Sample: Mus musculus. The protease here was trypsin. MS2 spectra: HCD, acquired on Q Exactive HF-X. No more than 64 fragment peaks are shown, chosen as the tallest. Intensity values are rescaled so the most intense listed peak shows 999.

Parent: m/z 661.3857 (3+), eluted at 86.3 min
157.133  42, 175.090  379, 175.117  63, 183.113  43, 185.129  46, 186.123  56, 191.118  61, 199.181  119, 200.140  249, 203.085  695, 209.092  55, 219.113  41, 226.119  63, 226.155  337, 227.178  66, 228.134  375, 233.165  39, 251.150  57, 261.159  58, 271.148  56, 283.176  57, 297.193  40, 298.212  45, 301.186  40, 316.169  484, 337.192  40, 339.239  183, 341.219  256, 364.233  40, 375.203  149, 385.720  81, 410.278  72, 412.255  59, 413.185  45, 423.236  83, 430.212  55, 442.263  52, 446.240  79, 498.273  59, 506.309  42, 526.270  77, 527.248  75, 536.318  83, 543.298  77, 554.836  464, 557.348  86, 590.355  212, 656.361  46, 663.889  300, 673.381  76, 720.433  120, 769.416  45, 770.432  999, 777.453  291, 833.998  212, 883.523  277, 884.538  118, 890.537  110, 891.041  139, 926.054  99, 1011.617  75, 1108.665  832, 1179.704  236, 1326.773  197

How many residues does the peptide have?
It has 17 residues.

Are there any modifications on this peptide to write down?
No, none to report.

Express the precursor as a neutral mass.
1981.135 Da, where the mass equals 3 times (m/z − 1.00728).

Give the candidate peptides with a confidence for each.
MALLNIFAPKLPHLFTR
Certainty: 0.99

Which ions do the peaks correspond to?
mz,ion
157.133,int. AL-CO
175.090,a2
175.117,y1
185.129,int. AL
191.118,int. FA-CO
200.140,int. LN-CO
203.085,b2
219.113,int. FA
226.155,int. PK
228.134,int. LN
233.165,int. IF-CO
251.150,int. HL
261.159,int. IF
297.193,int. APK
298.212,int. ALL
316.169,b3
337.192,y5(2+)
339.239,int. PKL
341.219,int. LLN
375.203,int. NIF
385.720,y6(2+)
410.278,int. APKL
412.255,int. ALLN
423.236,y3
442.263,y7(2+)
446.240,int. NIFA
506.309,y8(2+)
526.270,b5-NH3
536.318,y4
543.298,b5
554.836,y9(2+)
590.355,y10(2+)
663.889,y11(2+)
673.381,y5
720.433,y12(2+)
770.432,y6
777.453,y13(2+)
833.998,y14(2+)
883.523,y7
890.537,y15(2+)
891.041,y15(2+) isotope
926.054,y16(2+)
1011.617,y8
1108.665,y9
1179.704,y10
1326.773,y11

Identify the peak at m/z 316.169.
Ion: b3. m/z: 316.169. Corresponds to the first 3 residues (MAL), charge 1+.

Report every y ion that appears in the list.
y1, y3, y4, y5, y6, y7, y8, y9, y10, y11, y12, y13, y14, y15 and y16.